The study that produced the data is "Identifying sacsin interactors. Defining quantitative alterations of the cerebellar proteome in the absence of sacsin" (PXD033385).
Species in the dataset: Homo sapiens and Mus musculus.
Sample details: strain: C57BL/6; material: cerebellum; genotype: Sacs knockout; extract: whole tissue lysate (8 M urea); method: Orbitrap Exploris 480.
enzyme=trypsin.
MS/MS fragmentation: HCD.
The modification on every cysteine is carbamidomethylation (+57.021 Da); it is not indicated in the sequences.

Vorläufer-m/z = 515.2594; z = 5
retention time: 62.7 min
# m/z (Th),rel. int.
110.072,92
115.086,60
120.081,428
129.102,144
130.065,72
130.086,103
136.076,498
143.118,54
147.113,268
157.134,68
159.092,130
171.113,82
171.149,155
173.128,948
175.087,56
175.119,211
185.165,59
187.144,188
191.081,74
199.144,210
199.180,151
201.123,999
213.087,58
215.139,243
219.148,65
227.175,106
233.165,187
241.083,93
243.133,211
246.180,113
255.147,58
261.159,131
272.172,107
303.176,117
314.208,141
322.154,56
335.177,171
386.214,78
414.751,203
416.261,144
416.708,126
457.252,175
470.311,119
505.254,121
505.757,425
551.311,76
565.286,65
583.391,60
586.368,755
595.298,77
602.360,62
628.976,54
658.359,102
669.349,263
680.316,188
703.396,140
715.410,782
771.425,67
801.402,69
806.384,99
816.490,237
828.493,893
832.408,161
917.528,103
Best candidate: IFVGSNATGTELRHWSDMLANPR
Chance of being right: 60%
Precursor neutral mass: 2571.261 Da
Peak assignments:
110.072 H immonium
120.081 F immonium
159.092 W immonium
175.119 y1
233.165 a2
255.147 y2-NH3
261.159 b2
272.172 y2
386.214 y3
457.252 y4